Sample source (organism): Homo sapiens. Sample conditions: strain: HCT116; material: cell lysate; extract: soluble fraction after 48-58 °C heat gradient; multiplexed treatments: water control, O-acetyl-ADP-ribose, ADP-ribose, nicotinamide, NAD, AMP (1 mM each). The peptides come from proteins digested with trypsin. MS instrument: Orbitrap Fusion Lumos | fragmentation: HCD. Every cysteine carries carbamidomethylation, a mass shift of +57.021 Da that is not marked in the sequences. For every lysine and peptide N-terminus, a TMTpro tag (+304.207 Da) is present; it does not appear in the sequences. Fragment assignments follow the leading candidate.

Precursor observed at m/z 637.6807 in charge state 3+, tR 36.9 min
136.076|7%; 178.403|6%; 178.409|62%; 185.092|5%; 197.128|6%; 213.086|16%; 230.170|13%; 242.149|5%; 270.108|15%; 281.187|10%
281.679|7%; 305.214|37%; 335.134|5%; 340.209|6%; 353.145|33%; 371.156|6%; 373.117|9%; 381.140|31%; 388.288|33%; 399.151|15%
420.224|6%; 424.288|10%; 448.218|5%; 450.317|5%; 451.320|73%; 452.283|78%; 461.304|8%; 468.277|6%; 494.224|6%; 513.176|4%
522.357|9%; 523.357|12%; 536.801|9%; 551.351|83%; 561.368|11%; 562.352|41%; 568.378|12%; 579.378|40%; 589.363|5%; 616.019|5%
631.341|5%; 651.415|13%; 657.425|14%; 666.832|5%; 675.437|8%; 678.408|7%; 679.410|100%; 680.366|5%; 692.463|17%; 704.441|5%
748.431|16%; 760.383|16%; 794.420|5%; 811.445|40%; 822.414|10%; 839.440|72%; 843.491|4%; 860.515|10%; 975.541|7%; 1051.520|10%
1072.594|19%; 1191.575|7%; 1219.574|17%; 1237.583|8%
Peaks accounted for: 185.092 int. PD-CO, 213.086 int. PD, 242.149 int. LQ, 270.108 int. PDG, 281.679 y(2)-NH3++, 305.214 intact tag, 373.117 int. CPD, 381.140 int. PDGE(-h2o), 424.288 a(1), 451.320 y(1), 452.283 b(1), 494.224 int. PDGE(-h2o)L, 523.357 a(2), 536.801 y(7)++, 551.351 b(2), 561.368 y(2)-H2O, 562.352 y(2)-NH3, 579.378 y(2), 651.415 a(3), 675.437 y(3)-NH3, 679.410 b(3), 692.463 y(3), 811.445 a(4), 822.414 b(4)-NH3, 839.440 b(4), 843.491 y(5)-NH3, 860.515 y(5), 975.541 y(6), 1051.520 b(6), 1072.594 y(7), 1191.575 a(8), 1219.574 b(8)
What it could be:
#1 FVQCPDGE(-h2o)LQK (prob. 0.85)
Modifications: dehydration on E8 | Formula: C73[13C]14H137N17[15N]4O24S | Precursor mass error: -0.8 ppm | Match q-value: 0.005 | Protein: RuvB-like 2 (RUVBL2, Q9Y230) | Protein positions: 224-234 | Taxon: Homo sapiens | Observed mass: 1910.020 Da